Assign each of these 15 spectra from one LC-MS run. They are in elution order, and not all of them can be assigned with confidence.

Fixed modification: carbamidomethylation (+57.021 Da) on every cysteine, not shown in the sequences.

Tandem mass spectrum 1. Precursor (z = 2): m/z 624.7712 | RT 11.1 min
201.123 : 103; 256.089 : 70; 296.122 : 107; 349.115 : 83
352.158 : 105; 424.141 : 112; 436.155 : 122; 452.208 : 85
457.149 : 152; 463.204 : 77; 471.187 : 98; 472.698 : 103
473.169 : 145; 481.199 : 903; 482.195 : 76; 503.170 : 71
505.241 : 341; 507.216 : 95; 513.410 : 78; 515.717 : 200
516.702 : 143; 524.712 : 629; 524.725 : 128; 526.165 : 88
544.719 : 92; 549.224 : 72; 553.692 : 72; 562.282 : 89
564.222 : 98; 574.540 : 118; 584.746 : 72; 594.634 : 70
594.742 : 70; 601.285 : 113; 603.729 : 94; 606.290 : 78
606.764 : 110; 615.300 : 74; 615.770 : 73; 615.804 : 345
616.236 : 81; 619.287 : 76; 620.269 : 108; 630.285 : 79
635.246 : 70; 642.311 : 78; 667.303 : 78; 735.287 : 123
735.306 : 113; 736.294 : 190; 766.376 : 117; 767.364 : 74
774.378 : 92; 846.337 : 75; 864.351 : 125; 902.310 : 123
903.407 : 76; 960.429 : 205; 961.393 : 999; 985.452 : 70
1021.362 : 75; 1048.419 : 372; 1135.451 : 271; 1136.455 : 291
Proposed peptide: LSSPEDDPTCK
Posterior probability: 99%
Calculated mass: 1247.5340 Da
Precursor neutral mass: 1247.528 Da
Peaks accounted for:
505.241: y4
620.269: y5
735.306: y6
864.351: y7
961.393: y8
481.199: y8++
1048.419: y9
524.712: y9++
1135.451: y10
201.123: b2
846.337: y7-H2O
515.717: y9-H2O++
615.770: precursor-H2O++
1136.455: y10 13C

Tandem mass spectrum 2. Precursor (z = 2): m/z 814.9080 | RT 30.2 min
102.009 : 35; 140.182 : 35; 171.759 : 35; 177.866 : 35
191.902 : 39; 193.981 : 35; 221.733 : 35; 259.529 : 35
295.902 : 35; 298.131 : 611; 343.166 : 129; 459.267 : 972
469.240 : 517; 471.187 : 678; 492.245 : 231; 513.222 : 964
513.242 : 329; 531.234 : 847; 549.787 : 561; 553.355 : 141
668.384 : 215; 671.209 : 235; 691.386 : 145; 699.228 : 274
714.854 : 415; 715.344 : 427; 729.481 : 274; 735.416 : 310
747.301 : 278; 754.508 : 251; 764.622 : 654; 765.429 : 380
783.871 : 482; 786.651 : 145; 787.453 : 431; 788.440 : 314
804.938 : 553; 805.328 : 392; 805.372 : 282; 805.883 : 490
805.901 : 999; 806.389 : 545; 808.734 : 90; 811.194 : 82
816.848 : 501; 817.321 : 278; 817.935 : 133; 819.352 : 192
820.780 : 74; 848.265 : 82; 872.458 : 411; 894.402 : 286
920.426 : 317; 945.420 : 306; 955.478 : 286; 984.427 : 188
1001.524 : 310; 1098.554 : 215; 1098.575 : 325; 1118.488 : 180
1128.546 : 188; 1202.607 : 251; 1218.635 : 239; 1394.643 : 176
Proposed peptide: LSDNTPEHYLVQGR
Posterior probability: 90%
Calculated mass: 1627.7954 Da
Precursor neutral mass: 1627.801 Da
Peaks accounted for:
459.267: y4
735.416: y6
872.458: y7
1001.524: y8
1098.575: y9
549.787: y9++
714.854: y12++
531.234: b5
894.402: b8
343.166: y3-NH3
513.222: b5-H2O
805.901: precursor-H2O++
806.389: precursor-NH3++

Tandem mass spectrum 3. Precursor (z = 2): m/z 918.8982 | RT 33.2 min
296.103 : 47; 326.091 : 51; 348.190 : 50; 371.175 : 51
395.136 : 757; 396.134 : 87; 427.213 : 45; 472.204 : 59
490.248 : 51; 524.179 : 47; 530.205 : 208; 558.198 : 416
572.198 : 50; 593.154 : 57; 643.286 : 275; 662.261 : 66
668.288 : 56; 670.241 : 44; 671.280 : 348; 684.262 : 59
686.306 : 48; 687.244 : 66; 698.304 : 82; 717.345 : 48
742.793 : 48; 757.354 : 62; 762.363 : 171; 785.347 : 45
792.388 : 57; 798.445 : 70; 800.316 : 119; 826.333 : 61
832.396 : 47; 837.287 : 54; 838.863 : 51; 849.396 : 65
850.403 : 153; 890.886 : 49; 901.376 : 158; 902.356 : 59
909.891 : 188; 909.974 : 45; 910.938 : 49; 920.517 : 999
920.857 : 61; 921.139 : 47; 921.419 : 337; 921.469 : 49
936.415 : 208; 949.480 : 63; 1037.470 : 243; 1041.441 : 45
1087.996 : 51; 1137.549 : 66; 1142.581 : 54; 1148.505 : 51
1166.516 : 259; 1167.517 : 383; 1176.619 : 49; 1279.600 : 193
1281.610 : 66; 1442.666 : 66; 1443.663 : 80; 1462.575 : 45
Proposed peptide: CYAYIETSSNSADIDK
Posterior probability: 99%
Calculated mass: 1835.7884 Da
Precursor neutral mass: 1835.782 Da
Peaks accounted for:
490.248: y4
762.363: y7
849.396: y8
936.415: y9
1037.470: y10
1166.516: y11
1279.600: y12
1442.666: y13
757.354: y14++
395.136: b3
558.198: b4
671.280: b5
800.316: b6
901.376: b7
1462.575: b13
1148.505: y11-H2O
296.103: a2
530.205: a4
643.286: a5
909.891: precursor-H2O++
348.190: AYI internal
1443.663: y13 13C

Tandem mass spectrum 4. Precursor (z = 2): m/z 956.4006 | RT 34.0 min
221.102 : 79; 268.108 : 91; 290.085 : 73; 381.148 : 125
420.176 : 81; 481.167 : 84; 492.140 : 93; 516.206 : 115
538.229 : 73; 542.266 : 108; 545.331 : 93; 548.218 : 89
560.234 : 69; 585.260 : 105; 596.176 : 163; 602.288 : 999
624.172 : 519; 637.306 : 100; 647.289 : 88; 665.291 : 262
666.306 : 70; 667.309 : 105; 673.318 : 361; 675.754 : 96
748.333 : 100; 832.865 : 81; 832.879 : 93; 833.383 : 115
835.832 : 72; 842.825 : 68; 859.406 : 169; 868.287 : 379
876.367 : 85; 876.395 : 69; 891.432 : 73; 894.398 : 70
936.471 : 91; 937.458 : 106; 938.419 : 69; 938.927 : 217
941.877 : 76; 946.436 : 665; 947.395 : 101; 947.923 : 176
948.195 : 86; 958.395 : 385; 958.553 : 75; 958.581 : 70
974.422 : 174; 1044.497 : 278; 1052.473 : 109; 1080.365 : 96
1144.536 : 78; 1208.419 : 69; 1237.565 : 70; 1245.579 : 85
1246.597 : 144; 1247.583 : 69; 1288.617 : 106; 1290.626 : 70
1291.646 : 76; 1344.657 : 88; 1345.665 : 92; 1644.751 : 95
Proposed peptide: CSSCEPFPDGATNNLSR
Posterior probability: 90%
Calculated mass: 1910.7887 Da
Precursor neutral mass: 1910.787 Da
Peaks accounted for:
1044.497: y10
1288.617: y12
832.865: y15++
876.367: y16++
624.172: b5
868.287: b7
1080.365: b9
1208.419: b11
596.176: a5
947.395: precursor-H2O++

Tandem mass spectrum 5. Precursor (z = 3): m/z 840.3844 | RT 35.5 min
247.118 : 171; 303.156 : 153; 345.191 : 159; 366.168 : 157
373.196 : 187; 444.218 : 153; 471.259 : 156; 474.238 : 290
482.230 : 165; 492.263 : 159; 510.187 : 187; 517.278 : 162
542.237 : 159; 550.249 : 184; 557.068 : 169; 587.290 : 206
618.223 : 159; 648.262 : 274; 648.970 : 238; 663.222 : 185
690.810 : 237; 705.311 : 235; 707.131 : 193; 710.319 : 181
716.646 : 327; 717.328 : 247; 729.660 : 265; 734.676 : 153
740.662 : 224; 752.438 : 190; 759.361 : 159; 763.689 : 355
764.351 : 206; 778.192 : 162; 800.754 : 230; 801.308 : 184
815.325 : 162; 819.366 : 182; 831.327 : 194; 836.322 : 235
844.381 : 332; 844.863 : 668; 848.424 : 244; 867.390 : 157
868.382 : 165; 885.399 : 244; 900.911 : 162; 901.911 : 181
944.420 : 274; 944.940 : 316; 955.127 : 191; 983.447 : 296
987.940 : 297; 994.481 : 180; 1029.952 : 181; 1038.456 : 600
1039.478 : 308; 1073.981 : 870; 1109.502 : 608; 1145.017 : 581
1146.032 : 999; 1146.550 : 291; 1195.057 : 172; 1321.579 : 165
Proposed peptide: MVAAATSSLCEAANASVQGHASEEK
Posterior probability: 90%
Calculated mass: 2518.1428 Da
Precursor neutral mass: 2518.131 Da
Peaks accounted for:
885.399: y8
764.351: y15++
844.381: y16++
900.911: y17++
944.420: y18++
987.940: y19++
1038.456: y20++
1073.981: y21++
1109.502: y22++
1145.017: y23++
444.218: b5
867.390: y8-H2O
868.382: y8-NH3
1029.952: y20-NH3++

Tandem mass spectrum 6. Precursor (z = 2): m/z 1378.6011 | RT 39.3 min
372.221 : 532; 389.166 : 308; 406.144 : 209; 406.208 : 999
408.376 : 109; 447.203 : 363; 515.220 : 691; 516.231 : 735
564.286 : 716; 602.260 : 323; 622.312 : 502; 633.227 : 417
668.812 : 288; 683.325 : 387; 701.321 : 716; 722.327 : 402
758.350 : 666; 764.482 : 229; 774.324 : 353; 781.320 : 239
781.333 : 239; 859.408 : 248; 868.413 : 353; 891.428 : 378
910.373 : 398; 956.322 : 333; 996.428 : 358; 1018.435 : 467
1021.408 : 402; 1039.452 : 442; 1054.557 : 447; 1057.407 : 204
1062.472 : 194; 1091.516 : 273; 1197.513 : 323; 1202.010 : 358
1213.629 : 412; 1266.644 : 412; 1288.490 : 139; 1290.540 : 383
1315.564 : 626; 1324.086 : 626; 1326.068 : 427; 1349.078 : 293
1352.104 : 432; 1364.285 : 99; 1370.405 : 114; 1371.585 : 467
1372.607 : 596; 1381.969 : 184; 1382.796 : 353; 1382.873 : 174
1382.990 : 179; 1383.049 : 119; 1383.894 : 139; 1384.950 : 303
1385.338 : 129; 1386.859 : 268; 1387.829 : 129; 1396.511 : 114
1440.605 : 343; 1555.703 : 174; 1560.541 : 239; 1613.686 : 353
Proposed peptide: SPGLCSVGQCPANQVYQECGSACVK
Posterior probability: 90%
Calculated mass: 2755.1822 Da
Precursor neutral mass: 2755.188 Da
Peaks accounted for:
406.208: y3
564.286: y5
781.333: y7
910.373: y8
1613.686: y14
515.220: b5
602.260: b6
701.321: b7
758.350: b8
1555.703: b15
1021.408: y9-NH3
1326.068: y24-H2O++
683.325: b7-H2O
868.413: b9-H2O
1197.513: b12-NH3

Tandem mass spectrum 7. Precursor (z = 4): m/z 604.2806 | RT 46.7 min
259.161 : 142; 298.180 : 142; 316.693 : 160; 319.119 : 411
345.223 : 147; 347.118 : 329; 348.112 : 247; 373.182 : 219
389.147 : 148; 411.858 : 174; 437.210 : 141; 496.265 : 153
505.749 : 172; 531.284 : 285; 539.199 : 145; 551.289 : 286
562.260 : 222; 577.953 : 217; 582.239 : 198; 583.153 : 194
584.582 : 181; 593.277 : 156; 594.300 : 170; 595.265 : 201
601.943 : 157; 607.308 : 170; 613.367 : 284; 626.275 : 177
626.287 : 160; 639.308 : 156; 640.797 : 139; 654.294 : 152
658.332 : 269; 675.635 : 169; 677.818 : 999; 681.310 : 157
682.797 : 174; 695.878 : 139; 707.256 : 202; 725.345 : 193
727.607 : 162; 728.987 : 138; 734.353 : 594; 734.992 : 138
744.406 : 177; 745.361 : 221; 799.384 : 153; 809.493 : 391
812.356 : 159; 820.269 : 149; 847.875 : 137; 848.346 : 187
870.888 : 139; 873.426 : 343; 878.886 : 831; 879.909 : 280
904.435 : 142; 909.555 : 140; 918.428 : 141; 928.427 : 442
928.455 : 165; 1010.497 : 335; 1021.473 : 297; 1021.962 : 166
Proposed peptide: VICWVCELSQEHQGHQTFR
Posterior probability: 99%
Calculated mass: 2413.1056 Da
Precursor neutral mass: 2413.093 Da
Peaks accounted for:
551.289: y4
745.361: y6
873.426: y7
437.210: y7++
1010.497: y8
505.749: y8++
677.818: y11++
734.353: y12++
878.886: y14++
928.427: y15++
1021.473: y16++
681.310: y16+++
373.182: b3
658.332: b5
725.345: y12-H2O++
389.147: VCE internal

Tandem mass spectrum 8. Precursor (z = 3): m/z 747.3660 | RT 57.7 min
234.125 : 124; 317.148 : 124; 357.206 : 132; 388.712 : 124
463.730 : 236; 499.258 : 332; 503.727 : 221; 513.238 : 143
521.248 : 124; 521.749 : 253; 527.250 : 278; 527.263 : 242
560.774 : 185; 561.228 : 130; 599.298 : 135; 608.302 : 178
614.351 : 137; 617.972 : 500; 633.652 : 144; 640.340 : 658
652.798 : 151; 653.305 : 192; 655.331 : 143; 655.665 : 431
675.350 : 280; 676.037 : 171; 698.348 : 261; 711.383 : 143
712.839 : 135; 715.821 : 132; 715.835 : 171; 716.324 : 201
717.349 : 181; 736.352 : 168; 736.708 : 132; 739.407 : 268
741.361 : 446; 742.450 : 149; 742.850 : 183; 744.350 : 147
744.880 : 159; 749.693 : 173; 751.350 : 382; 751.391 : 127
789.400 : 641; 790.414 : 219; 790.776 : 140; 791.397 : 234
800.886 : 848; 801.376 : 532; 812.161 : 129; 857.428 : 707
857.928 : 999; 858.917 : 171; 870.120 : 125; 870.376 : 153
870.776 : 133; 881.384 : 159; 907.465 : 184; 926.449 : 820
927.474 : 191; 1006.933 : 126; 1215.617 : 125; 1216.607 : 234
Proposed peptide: FEIHIVAQFDNHNSQVWR
Posterior probability: 90%
Calculated mass: 2239.0923 Da
Precursor neutral mass: 2239.076 Da
Peaks accounted for:
675.350: y5
789.400: y6
926.449: y7
463.730: y7++
715.835: y11++
751.350: y12++
800.886: y13++
857.428: y14++
655.331: y16+++
698.348: y17+++
527.263: b4
640.340: b5
739.407: b6
742.850: y12-NH3++
717.349: b12-H2O++
741.361: precursor-H2O+++
857.928: y14++ 13C

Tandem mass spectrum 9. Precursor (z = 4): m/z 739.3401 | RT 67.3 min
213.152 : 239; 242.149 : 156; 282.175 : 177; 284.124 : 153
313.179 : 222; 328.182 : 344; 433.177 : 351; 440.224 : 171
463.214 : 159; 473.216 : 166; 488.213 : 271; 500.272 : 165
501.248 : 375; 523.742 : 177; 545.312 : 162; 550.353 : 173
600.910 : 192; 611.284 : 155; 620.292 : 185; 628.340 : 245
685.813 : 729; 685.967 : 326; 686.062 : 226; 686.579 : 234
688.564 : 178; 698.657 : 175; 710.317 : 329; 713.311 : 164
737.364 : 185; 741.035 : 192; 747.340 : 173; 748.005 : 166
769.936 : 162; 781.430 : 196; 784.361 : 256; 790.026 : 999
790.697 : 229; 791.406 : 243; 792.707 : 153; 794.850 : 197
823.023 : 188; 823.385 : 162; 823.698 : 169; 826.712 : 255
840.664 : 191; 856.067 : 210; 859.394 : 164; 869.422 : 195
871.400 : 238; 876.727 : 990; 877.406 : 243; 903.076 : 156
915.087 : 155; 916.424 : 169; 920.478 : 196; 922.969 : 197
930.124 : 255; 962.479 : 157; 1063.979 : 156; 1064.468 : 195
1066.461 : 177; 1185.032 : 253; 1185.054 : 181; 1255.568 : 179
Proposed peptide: DVLCVQIAGLCHDLGHGPFSHM[+15.9949]FDGR
Posterior probability: 90%
Calculated mass: 2953.3422 Da
Precursor neutral mass: 2953.331 Da
Peaks accounted for:
433.177: y7++
794.850: y14++
685.967: y18+++
1063.979: y19++
747.340: y20+++
790.026: y21+++
685.813: y24++++
328.182: b3
488.213: b4
686.062: y24++++ 13C

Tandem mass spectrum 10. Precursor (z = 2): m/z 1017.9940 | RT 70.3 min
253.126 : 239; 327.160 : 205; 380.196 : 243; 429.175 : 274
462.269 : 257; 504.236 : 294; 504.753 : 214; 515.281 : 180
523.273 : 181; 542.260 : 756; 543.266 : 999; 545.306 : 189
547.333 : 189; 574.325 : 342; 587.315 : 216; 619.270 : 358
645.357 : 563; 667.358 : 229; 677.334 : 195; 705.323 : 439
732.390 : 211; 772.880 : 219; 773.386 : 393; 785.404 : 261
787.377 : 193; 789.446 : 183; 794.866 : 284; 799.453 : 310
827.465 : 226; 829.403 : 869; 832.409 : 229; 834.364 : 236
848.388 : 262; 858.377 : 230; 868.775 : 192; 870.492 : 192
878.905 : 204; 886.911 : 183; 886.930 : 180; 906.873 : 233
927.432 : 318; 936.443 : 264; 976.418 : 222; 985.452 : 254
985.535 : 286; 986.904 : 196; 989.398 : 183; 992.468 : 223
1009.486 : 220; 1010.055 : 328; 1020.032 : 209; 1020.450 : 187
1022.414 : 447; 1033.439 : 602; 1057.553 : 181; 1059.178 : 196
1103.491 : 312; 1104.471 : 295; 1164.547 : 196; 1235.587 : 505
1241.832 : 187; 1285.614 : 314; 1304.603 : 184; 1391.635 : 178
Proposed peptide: VFVDLASISAGENDIDVDR
Posterior probability: 90%
Calculated mass: 2033.9906 Da
Precursor neutral mass: 2033.973 Da
Peaks accounted for:
504.236: y4
1103.491: y10
574.325: b5
645.357: b6
732.390: b7
827.465: b8-H2O
985.535: b10-H2O
1009.486: precursor-NH3++

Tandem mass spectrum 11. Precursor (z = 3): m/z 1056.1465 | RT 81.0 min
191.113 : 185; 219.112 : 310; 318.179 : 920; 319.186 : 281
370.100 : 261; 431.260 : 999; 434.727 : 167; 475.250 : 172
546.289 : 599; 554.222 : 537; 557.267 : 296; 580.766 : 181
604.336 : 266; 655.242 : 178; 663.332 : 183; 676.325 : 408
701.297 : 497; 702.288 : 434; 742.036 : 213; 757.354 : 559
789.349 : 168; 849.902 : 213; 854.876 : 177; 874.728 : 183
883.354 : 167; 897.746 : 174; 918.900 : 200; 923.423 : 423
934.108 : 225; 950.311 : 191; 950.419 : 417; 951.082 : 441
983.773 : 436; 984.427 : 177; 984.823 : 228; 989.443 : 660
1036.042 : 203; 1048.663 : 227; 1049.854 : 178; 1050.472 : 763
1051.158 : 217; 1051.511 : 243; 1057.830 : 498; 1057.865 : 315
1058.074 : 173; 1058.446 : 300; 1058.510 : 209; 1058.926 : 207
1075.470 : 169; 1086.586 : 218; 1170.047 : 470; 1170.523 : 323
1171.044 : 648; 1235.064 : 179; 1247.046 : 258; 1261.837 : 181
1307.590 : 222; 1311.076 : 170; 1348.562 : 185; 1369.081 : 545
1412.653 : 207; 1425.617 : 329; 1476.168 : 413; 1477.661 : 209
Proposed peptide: AFVLDECQNLMFWTNWNEQHPSIMR
Posterior probability: 90%
Calculated mass: 3165.4259 Da
Precursor neutral mass: 3165.418 Da
Peaks accounted for:
434.727: y7++
849.902: y13++
923.423: y14++
1311.076: y20++
950.419: y22+++
219.112: b2
318.179: b3
431.260: b4
546.289: b5
1050.472: precursor-NH3+++
475.250: FVLD internal

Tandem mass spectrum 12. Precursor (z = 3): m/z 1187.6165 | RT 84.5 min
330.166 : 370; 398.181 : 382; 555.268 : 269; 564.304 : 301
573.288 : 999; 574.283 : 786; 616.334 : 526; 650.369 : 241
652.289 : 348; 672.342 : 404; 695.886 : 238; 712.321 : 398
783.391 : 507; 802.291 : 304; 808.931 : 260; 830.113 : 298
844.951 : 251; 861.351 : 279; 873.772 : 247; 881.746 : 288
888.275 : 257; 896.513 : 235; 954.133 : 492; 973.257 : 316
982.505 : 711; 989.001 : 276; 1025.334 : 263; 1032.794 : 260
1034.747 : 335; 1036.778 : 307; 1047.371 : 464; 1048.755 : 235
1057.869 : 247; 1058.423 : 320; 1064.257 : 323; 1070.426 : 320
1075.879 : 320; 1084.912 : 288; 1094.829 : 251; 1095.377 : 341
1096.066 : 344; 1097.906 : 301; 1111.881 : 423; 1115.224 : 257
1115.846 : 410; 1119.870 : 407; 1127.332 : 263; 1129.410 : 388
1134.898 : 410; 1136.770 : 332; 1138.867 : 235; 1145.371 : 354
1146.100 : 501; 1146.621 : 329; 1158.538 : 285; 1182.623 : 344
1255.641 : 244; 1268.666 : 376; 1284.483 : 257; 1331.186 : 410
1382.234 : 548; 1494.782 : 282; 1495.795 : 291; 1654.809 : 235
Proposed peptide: AAETTVVEVEEIVDIGAFAPEDIHIPQIYVHR
Posterior probability: 60%
Other possibilities: another sequence or form (40%)
Precursor neutral mass: 3559.828 Da
Peaks accounted for:
695.886: y11++
808.931: y13++
1096.066: y19++
1331.186: y23++
1494.782: y26++
573.288: b6
783.391: b8-H2O

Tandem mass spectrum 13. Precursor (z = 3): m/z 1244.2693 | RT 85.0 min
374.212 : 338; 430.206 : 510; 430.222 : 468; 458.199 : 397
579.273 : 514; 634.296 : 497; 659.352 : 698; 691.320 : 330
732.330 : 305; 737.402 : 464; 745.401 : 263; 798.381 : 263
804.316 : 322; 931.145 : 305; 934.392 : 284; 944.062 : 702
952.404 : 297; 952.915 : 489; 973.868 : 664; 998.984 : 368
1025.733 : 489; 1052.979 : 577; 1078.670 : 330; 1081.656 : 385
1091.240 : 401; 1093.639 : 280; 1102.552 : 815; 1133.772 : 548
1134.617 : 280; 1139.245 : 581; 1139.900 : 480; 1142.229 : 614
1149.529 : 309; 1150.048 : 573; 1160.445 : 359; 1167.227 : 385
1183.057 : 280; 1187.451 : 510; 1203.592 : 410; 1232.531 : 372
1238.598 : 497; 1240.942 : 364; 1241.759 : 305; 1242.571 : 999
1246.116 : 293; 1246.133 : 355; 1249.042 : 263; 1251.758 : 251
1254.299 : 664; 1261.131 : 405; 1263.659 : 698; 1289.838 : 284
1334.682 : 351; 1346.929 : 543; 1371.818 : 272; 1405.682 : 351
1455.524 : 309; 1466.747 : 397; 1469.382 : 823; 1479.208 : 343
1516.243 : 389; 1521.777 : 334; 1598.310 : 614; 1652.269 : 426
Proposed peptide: CGVLFGGCTSPALLSQGSILLEHVAEMEDPSTGAAR
Posterior probability: 60%
Other possibilities: another sequence or form (40%)
Precursor neutral mass: 3729.786 Da
Peaks accounted for:
374.212: y4
659.352: y7
430.206: b4
634.296: b6
691.320: b7
952.404: b9
1479.208: b28++
934.392: b9-H2O
1405.682: b27-H2O++
1238.598: precursor-NH3+++

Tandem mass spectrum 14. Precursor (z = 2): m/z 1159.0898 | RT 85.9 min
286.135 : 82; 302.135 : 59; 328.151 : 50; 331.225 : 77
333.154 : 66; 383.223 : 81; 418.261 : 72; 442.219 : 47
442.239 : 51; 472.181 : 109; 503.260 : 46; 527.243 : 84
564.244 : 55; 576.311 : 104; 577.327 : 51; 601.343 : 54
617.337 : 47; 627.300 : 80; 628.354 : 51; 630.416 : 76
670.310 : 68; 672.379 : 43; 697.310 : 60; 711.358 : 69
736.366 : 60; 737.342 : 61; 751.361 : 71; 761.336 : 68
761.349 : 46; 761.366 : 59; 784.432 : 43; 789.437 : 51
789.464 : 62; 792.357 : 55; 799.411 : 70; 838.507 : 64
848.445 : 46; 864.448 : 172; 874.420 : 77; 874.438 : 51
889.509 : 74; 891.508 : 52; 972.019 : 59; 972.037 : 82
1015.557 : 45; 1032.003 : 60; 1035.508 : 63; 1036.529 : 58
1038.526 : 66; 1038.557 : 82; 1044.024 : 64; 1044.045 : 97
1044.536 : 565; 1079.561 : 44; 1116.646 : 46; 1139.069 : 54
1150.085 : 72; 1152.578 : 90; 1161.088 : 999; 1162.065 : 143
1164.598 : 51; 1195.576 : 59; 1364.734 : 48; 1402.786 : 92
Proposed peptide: QDMPSEDVVSLQVSLINLAMK
Posterior probability: 90%
Calculated mass: 2316.1705 Da
Precursor neutral mass: 2316.165 Da
Peaks accounted for:
576.311: y5
889.509: y8
1116.646: y10
972.019: y18++
472.181: b4
1150.085: precursor-H2O++

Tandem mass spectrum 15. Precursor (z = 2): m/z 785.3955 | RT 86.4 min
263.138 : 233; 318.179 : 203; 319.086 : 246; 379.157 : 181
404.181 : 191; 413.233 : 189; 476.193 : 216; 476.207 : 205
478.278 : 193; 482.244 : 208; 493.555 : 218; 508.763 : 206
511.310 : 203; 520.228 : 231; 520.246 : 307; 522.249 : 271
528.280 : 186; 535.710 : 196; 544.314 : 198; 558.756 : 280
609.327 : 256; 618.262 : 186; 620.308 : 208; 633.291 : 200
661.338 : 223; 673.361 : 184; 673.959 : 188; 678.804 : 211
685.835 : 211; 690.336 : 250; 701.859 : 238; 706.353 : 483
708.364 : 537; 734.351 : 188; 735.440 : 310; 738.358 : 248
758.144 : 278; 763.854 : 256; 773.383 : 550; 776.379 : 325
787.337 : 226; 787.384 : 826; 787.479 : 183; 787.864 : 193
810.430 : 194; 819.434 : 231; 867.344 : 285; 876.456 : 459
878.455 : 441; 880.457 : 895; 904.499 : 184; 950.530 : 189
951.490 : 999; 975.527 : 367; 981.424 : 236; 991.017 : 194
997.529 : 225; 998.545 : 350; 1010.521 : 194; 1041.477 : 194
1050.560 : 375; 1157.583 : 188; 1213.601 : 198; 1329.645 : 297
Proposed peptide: GLADYVAATFDIWK
Posterior probability: 90%
Calculated mass: 1568.7875 Da
Precursor neutral mass: 1568.776 Da
Peaks accounted for:
708.364: y5
880.457: y7
951.490: y8
1050.560: y9
1213.601: y10
520.246: b5
690.336: b7

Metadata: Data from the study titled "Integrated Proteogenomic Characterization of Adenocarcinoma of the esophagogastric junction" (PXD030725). The sample was sourced from Homo sapiens. Sample details: material: esophagogastric junction tissue. Protease for the digest: trypsin. Instrument = autoflex.